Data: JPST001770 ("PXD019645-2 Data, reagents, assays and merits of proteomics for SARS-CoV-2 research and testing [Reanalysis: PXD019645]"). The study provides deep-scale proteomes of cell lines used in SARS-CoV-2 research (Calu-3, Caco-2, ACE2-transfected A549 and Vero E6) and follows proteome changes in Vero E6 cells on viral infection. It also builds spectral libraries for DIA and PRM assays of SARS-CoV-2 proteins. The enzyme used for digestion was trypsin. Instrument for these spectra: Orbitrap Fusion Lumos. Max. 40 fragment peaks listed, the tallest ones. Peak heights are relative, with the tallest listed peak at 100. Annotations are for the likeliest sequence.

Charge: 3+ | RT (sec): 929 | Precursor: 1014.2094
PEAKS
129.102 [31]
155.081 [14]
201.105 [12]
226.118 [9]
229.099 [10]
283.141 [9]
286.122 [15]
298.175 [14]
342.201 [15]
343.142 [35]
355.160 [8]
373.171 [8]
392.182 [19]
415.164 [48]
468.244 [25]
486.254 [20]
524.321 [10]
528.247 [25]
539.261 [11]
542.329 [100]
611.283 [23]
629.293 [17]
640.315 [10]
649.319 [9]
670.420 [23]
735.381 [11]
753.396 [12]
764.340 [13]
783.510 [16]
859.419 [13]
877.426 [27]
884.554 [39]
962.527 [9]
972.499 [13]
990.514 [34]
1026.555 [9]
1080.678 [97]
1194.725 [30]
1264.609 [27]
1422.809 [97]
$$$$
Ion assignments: y_5+ = 542.33 | y_6+ +K = 670.42 | y_7+ +L = 783.51 | y_8+ +T = 884.55 | y_10+ +PV = 1080.68 | y_11+ +N = 1194.73 | y_13+ +PM = 1422.81 | b_3+ +EDK = 373.17 | b_4+ +L = 486.25 | b_5+ +Y = 649.32 | b_6+ +D = 764.34 | b_7+ +I = 877.43 | b_8+ +L = 990.51 | y_1-H2O+ = 129.10 | b_3-H2O+ = 355.16 | b_4-H2O+ = 468.24 | b_7-H2O+ = 859.42 | b_8-H2O+ = 972.50 | int PG = 155.08 | int PM-CO = 201.11 | int PQ = 226.12 | int PM = 229.10 | int PQG = 283.14 | int PGM = 286.12 | int PVT = 298.18 | int DIL = 342.20 | int PMN = 343.14 | int LYD = 392.18 | int PGME = 415.16 | int PGMEL = 528.25 | int PMNPV = 539.26 | int PGMELT = 629.29 | int PMNPVT = 640.32
Top candidate: EDKLYDILPGMELTPMNPVTLKPQGIK (prob. 0.50); else EDKLYDLLPGMELTPMNPVTLKPQGIK (prob. 0.50)
These differ only by I and L, which have the same mass.
Observed mass: 3039.606 Da